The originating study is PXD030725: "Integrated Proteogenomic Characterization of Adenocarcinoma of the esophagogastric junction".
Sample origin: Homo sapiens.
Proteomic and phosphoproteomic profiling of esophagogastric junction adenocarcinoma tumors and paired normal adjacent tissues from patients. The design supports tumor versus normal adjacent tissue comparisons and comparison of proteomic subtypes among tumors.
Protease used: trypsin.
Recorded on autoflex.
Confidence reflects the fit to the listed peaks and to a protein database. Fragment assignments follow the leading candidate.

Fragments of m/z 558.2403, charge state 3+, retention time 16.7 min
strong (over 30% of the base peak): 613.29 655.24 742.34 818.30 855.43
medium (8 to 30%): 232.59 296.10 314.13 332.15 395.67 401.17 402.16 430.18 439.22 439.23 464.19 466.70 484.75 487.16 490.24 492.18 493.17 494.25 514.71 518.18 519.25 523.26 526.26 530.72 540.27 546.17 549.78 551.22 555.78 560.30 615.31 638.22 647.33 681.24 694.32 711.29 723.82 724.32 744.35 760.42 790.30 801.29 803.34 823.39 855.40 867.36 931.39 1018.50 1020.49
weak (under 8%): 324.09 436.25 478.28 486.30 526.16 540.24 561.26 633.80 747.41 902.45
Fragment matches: y3 +YTR = 439.23; y4 +S = 526.26; y5 +S = 613.29; y6 +E = 742.34; y7 +I = 855.43; y8 +Y = 1018.50; b3 +HGH = 332.15; b4 +C[Carbamidomethyl] = 492.18; b5 +Y = 655.24; b6 +Y = 818.30; b7 +I = 931.39; b8(2+) +E = 530.72; y6-H2O = 724.32; b3-H2O = 314.13; a6 = 790.30; C[Carbamidomethyl]YY internal = 487.16
What it could be:
1) HGHC[Carbamidomethyl]YYIESSYTR: 0.99
Modifications: carbamidomethylation on C4 | Monoisotopic mass: 1671.7100 Da | Mass error: -6.5 ppm | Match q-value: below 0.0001 | Observed mass: 1671.699 Da | Termini: one end was not made by the enzyme | Residues the ladder does not order: H1-H3, Y11-R13